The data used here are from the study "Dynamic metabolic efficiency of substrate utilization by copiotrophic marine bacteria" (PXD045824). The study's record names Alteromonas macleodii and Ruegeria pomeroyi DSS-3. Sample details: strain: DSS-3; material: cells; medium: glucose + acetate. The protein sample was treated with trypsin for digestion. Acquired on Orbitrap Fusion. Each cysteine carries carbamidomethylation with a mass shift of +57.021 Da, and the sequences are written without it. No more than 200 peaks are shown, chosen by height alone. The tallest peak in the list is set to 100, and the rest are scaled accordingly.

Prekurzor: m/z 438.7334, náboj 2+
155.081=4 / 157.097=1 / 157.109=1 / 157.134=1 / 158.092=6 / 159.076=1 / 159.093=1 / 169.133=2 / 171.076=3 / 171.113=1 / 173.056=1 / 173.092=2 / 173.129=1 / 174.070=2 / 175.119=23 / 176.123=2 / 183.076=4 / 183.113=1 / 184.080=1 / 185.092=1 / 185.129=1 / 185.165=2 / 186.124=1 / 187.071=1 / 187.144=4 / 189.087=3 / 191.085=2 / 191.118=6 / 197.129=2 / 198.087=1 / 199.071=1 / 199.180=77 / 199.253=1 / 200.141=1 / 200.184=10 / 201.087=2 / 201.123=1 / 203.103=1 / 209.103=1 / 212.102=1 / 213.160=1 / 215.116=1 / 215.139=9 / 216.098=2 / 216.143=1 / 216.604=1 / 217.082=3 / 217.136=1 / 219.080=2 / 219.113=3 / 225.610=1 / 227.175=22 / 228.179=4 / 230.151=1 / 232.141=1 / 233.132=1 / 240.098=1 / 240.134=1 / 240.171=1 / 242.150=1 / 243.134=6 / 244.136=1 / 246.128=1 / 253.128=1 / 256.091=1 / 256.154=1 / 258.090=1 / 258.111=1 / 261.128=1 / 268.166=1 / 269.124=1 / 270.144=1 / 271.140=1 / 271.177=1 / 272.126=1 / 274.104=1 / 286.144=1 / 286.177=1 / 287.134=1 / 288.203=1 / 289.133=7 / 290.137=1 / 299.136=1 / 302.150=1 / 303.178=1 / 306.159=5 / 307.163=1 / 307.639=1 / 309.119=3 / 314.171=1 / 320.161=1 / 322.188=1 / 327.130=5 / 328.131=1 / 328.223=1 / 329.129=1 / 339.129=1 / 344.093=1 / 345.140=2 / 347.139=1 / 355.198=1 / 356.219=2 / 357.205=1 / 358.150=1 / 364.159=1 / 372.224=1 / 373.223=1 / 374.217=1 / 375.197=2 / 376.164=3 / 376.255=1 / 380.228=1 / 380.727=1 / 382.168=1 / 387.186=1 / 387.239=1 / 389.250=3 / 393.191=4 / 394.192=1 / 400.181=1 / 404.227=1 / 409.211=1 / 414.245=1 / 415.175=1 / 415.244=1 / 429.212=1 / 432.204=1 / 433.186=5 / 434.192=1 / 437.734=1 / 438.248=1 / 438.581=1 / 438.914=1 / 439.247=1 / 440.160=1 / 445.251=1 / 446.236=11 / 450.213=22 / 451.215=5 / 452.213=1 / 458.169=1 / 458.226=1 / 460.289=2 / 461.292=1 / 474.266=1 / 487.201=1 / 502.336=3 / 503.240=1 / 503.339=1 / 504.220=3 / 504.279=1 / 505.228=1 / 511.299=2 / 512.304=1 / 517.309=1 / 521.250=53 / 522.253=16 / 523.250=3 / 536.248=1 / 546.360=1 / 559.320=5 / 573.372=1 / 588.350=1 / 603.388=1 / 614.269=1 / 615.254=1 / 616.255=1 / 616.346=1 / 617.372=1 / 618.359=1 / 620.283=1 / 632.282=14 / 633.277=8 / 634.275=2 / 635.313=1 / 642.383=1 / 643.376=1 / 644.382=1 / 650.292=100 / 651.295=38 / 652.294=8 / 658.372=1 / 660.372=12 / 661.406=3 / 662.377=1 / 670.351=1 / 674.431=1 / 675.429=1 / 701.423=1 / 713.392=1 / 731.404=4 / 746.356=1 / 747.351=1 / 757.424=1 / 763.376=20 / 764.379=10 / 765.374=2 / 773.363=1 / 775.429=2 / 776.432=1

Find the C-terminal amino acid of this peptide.
R (arginine).

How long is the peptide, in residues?
Number of residues: 8.

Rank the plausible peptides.
LLEAGSMR (very high, 99%)

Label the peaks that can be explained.
y1-H2O 157.109, y1-NH3 158.092, internal-EA-CO 173.092, y1 175.119, y1 M+1 176.123, internal-EA-H2O 183.076, internal-EA-H2O M+1 184.080, internal-SM-CO 191.085, internal-AGS-H2O 198.087, a2 199.180, a2 M+1 200.184, internal-EA 201.087, internal-LE-CO 215.139, internal-AGS 216.098, internal-LE-CO M+1 216.143, y4-H2O²⁺ 216.604, internal-SM 219.080, y4²⁺ 225.610, b2 227.175, b2 M+1 228.179, internal-LE 243.134, internal-LE M+1 244.136, y5²⁺ 261.128, y2-NH3 289.133, y2-NH3 M+1 290.137, y2 306.159, y2 M+1 307.163, internal-LEA 314.171, a3 328.223, internal-EAGS 345.140, internal-AGSM 347.139, b3 356.219, y3-NH3 376.164, y3 393.191, y3 M+1 394.192, y4-H2O 432.204, y4-NH3 433.186, y4-NH3 M+1 434.192, y4 450.213, y4 M+1 451.215, y5-H2O 503.240, y5-NH3 504.220, y5-NH3 M+1 505.228, y5 521.250, y5 M+1 522.253, y6-H2O 632.282, y6 650.292, y6 M+1 651.295, y6 M+2 652.294, y7-NH3 746.356, y7 763.376, y7 M+1 764.379

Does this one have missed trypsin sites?
There are none.

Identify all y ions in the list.
y1, y2, y3, y4, y5, y6 and y7.

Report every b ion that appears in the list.
b2 and b3.